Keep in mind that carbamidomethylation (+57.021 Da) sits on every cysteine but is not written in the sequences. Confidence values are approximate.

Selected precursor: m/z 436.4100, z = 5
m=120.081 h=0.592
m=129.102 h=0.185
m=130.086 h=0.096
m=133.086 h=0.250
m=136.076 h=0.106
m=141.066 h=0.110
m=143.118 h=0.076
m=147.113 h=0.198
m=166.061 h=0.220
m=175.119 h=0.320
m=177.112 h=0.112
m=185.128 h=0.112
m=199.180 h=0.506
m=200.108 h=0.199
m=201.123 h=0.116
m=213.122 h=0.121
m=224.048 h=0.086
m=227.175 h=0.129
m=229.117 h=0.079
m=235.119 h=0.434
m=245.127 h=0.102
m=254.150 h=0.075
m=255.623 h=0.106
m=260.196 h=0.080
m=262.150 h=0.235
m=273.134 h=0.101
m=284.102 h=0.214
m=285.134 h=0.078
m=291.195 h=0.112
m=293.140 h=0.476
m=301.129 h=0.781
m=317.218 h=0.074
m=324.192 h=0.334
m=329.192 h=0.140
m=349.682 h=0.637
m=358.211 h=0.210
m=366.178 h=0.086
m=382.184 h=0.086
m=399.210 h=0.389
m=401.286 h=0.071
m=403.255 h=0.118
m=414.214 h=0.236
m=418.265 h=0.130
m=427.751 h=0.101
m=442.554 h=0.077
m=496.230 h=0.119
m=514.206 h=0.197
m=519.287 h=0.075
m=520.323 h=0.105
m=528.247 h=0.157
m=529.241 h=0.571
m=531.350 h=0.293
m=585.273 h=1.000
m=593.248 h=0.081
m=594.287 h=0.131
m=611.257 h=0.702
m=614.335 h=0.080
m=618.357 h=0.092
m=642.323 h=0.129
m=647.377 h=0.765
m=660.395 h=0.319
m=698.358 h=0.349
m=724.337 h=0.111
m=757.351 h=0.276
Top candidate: YHIDLDPHFNDILGQ(+0.98)HSR, very strong
Mods: deamidation on Q15; Chemical formula: C97H140N28O30; Error: -7.1 ppm; Intensity explained: 65%; Source protein: Casein kinase II subunit alpha' (CSNK2A2, P19784); Position in protein: 262-279; Taxon: Homo sapiens; Order not shown by the fragments: Y1-H2, P7-H8, F9-I12
Fragment ions:
mz,ion
585.27,y5
301.13,b2
611.26,PHFND internal
349.68,y6++
120.08,imm F
529.24,b4
199.18,IL-CO internal
293.14,y5++
235.12,PH internal
399.21,y3
698.36,y6
175.12,y1
757.35,b6
414.21,b3
262.15,y2
200.11,y3++
514.21,HFND internal
528.25,y4
594.29,y10++
227.18,IL internal
642.32,b5
496.23,b8++
201.12,ID-CO internal
724.34,PHFNDI internal
255.62,y4-H2O++
136.08,imm Y
245.13,y2-NH3
273.13,a2
382.18,y3-NH3
366.18,HID internal
229.12,ID internal
285.13,HF internal

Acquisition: The sample was sourced from Homo sapiens. Experimental condition: run type: fraction series; strain: HEK293; material: cells; dose: 250 µg peptide; fraction: 05. Digestion enzyme: trypsin. MS/MS fragmentation: HCD.